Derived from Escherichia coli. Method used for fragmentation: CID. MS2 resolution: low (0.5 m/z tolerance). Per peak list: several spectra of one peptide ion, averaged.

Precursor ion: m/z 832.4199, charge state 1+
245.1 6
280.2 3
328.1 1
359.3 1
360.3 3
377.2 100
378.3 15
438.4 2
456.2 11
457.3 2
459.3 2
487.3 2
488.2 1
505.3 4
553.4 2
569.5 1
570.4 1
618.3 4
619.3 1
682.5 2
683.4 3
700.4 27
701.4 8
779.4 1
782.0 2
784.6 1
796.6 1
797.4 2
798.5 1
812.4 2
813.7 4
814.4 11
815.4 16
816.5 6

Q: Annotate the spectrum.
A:
m/z 377.2: y3
m/z 700.4: b6
m/z 815.4: precursor-NH3
m/z 378.3: y3 M+1
m/z 456.2: b4
m/z 814.4: precursor-H2O
m/z 701.4: b6 M+1
m/z 505.3: y4
m/z 457.3: b4 M+1

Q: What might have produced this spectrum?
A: VDLQPFN
Posterior probability: 0.99